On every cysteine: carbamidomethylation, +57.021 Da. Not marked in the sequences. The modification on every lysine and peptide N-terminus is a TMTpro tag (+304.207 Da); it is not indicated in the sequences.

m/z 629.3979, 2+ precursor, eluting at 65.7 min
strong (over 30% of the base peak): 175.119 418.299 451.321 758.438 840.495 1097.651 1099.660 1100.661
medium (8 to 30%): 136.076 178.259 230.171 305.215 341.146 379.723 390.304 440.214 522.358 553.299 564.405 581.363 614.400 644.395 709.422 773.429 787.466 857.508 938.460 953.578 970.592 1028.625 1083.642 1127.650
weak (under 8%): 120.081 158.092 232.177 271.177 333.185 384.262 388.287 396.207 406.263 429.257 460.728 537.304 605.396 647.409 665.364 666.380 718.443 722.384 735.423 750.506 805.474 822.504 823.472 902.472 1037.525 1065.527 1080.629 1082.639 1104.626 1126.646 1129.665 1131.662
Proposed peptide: LPENVLLR
How sure: high
Mods: only the fixed ones; Formula: C51[13C]7H101N13[15N]2O15; Error: +2.8 ppm; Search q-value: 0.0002; Protein match: Geranylgeranyl transferase type-2 subunit alpha (Rabggta, Q9JHK4); Observed mass: 1256.781 Da; Order not fixed by the main ion series: P2-E3
Marked peaks:
y7 840.495
b1 418.299
y1 175.119
b4 758.438
a1 390.304
y5 614.400
b5 857.508
whole tag 305.215
b6 970.592
int PENV 440.214
int PEN 341.146
b3 644.395
int PENVL 553.299
y7-NH3 823.472
y2-NH3 271.177
y1-NH3 158.092
y3-NH3 384.262
int PENVLL 666.380

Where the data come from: The sample under study is from Mus musculus. Sample conditions: material: heart. Proteolysis was carried out with trypsin. Acquired on Orbitrap Fusion Lumos with HCD.